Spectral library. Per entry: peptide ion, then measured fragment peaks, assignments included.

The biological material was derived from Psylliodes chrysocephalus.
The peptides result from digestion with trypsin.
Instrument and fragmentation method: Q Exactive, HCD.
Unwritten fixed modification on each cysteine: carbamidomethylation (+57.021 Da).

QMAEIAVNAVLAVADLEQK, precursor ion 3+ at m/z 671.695
143.118 [19.2] <internal AV-CO>
147.113 [8.8] <y1>
159.091 [7.0]
167.082 [6.3]
171.113 [19.2] <internal AV>
185.128 [9.4] <internal IA>
186.087 [9.5] <internal NA>
187.108 [16.1]
199.107 [9.8]
201.087 [94.0] <internal AE>
211.145 [8.2]
214.118 [9.6] <internal VN>
215.138 [6.5]
227.102 [26.4]
229.153 [6.6]
243.080 [5.4] <b2-NH3>
257.160 [5.9] <y2-H2O>
275.170 [19.6] <y2>
283.143 [47.4]
285.156 [48.1] <internal AVN>
286.122 [19.3]
300.118 [6.1]
305.127 [19.8]
314.116 [69.7] <b3-NH3>
314.171 [6.9] <internal AEI>
356.192 [48.4] <internal AVNA>
374.168 [5.6]
384.224 [6.9] <internal VNAV>
385.150 [6.9]
386.203 [6.8] <y3-H2O>
398.240 [7.6] <internal IAVN>
404.217 [14.9] <y3>
415.163 [16.9]
441.233 [9.3]
443.160 [100.0] <b4-NH3>
443.228 [8.9]
455.261 [24.5]
456.221 [5.6]
469.274 [22.9]
516.292 [73.4]
528.250 [16.5]
556.246 [35.7] <b5-NH3>
559.340 [5.5]
568.345 [20.3]
627.280 [36.1] <b6-NH3>
632.324 [34.8] <y5>
639.383 [15.6]
703.363 [78.2] <y6>
726.343 [22.2] <b7-NH3>
802.430 [76.0] <y7>
805.476 [23.9]
873.468 [93.9] <y8>
911.426 [39.7] <b9-NH3>
934.504 [6.8] <y18-NH3++>
986.550 [84.1] <y9>
1031.580 [30.4]
1032.568 [17.6]
1085.607 [22.9] <y10>
1086.626 [5.8]
1156.648 [6.2] <y11>
1270.695 [6.9] <y12>
1516.789 [5.4]
1529.764 [9.2]
1977.893 [5.7]
Match probability: 99%

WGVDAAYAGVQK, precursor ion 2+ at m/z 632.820
101.071 [17.2] <immonium Q>
120.081 [27.7]
129.102 [43.5] <y1-H2O>
130.065 [24.7]
130.086 [26.1] <y1-NH3>
132.081 [15.2]
133.043 [71.8]
136.076 [21.9] <immonium Y>
147.113 [66.9] <y1>
157.134 [12.6]
159.091 [100.0] <immonium W>
170.060 [21.4]
175.119 [16.5]
178.064 [17.5]
185.128 [12.7]
187.144 [58.1]
198.058 [19.3]
198.087 [18.0]
203.085 [24.0]
213.087 [14.3]
215.139 [27.1]
218.150 [72.6]
227.081 [29.1]
237.090 [13.9]
244.108 [85.7] <b2>
258.144 [18.1] <y2-NH3>
275.170 [17.5] <y2>
279.083 [34.4]
281.079 [31.2]
286.176 [13.9]
289.096 [33.2]
298.154 [13.1]
329.091 [36.7]
331.233 [71.8]
337.164 [16.3]
355.106 [81.3]
373.116 [24.1]
390.143 [23.0]
412.120 [39.2]
413.180 [14.4]
431.261 [22.4] <y4>
437.742 [13.4]
441.176 [36.0]
463.738 [12.3]
483.159 [12.6]
487.324 [47.7]
502.301 [24.3] <y5>
518.250 [25.3]
558.197 [27.5]
615.214 [23.3]
650.385 [12.4]
665.361 [33.6] <y6>
707.407 [29.7]
736.397 [39.8] <y7>
764.430 [96.6]
807.436 [31.3] <y8>
847.439 [13.5]
875.463 [34.2]
892.490 [18.8]
922.461 [47.8] <y9>
978.480 [15.9]
1021.522 [14.6] <y10>
1049.511 [28.2]
1078.550 [32.9] <y11>
Match probability: 99%

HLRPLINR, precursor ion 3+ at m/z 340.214
72.082 [6.2]
84.081 [13.6]
86.097 [83.3] <immonium L/I>
96.407 [3.1]
104.053 [3.0]
110.063 [3.4]
110.072 [98.5] <immonium H>
112.087 [6.6] <immonium R-NH3>
120.081 [15.4]
129.102 [21.3]
136.076 [11.4]
137.476 [3.3]
138.042 [2.9]
145.787 [3.2]
147.112 [3.8]
147.139 [4.5]
171.111 [4.2]
175.119 [29.5] <y1>
185.165 [3.9]
187.161 [3.0]
204.130 [16.0] <b3++>
223.155 [5.0] <a2>
253.166 [7.2]
270.192 [3.6] <internal LR>
272.135 [3.3] <y2-NH3>
272.171 [7.2]
289.162 [13.5] <y2>
295.201 [5.1]
306.695 [5.8] <y5++>
309.199 [4.2] <b5++>
318.495 [3.4]
320.529 [5.0]
334.539 [5.2] <p-NH3+++>
337.105 [3.2]
338.599 [3.6]
384.746 [16.0] <y6++>
390.226 [6.9] <b3-NH3>
402.245 [12.8] <y3>
421.268 [3.1]
432.774 [4.1] <y7-NH3++>
441.228 [3.6]
441.287 [100.0] <y7++>
454.272 [4.2]
486.303 [3.8]
565.304 [12.5]
612.379 [19.5] <y5>
701.262 [3.4]
Match probability: 99%

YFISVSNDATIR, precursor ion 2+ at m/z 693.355
101.071 [7.0]
120.081 [29.6] <immonium F>
129.102 [59.8]
130.086 [5.6]
136.076 [100.0] <immonium Y>
143.117 [5.9]
147.113 [12.6]
155.081 [6.8]
169.133 [7.3]
173.129 [8.7] <internal IS-CO>
175.119 [14.7] <y1>
183.113 [5.6] <internal IS-H2O>
187.144 [73.7] <internal TI-CO>
193.097 [5.5]
199.180 [12.1]
201.123 [17.7] <internal IS>
202.082 [19.6] <internal SN>
215.139 [36.0] <internal TI>
226.118 [5.7]
229.118 [17.2]
230.077 [9.2] <internal ND>
233.165 [6.9]
242.186 [8.1]
282.181 [5.6]
283.144 [96.5] <a2>
288.202 [8.1] <y2>
301.152 [8.0] <internal VSN>
304.128 [13.5]
311.139 [83.4] <b2>
322.139 [8.1]
328.222 [7.7]
333.178 [11.9]
342.204 [6.9]
343.161 [9.1]
359.174 [6.4]
434.190 [7.7]
448.204 [8.7]
460.287 [12.1] <y4>
475.248 [5.6]
493.243 [6.2] <b4-H2O>
522.751 [49.4]
561.289 [8.2]
579.293 [6.5]
588.299 [11.9]
689.353 [23.8] <y6>
690.346 [6.3]
748.342 [8.9]
758.395 [5.8]
776.390 [48.7] <y7>
788.417 [10.3]
815.386 [9.1]
819.388 [12.7]
820.386 [14.3]
875.456 [23.2] <y8>
890.422 [6.5]
917.450 [11.4]
928.471 [9.0]
933.468 [14.0]
944.500 [10.1]
947.442 [13.4]
962.491 [86.8] <y9>
1044.495 [27.8]
1064.500 [6.0]
1075.574 [42.3] <y10>
Match probability: 99%